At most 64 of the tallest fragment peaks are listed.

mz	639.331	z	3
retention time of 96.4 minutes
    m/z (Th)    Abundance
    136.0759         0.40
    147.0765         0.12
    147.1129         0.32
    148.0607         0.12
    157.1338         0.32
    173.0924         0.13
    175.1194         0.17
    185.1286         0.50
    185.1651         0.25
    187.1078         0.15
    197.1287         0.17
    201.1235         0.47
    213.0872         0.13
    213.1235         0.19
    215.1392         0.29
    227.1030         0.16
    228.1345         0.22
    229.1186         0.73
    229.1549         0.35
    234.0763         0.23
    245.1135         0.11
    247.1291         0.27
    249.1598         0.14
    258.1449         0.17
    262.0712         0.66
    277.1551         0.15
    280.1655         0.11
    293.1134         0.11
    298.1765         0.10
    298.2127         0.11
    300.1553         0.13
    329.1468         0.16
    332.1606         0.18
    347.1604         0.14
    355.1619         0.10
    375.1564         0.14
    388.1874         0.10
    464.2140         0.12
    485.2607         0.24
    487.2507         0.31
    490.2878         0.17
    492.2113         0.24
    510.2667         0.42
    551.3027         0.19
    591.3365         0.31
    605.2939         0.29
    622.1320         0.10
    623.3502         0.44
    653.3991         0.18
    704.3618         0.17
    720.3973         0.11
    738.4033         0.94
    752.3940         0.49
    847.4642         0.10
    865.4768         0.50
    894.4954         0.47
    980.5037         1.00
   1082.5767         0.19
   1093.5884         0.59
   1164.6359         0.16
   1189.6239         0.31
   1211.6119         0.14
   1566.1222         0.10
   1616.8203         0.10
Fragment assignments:
147.11 → y1+
490.29 → y4+
591.34 → y5+
738.40 → y6+
894.50 → y8+
1082.58 → y10+
1211.61 → y11+
228.13 → b3+
605.29 → b6+
704.36 → b7+
258.14 → y2-H2O+
720.40 → y6-H2O+
136.08 → imm(Y)
Sequence: VGADYVVESTGVFTTIEK with an M+1 precursor
Assignment confidence: 0.99
Competing matches: n/a
Formula: C86H135N19O30; Calculated monoisotopic mass: 1913.9622 Da; Matched intensity: 23%; Cleavages seen: 9 of 17; Precursor neutral mass: 1914.971 Da (M+1 peak); Order taken from the database: V1-A3, D4-V6, S9-T10, G11-V12, T15-E17

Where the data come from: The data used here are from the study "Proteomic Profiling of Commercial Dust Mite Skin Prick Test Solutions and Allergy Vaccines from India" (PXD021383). The sample: extract: tryptic digest. Peptides were generated by digestion with trypsin. The instrument was Q Exactive.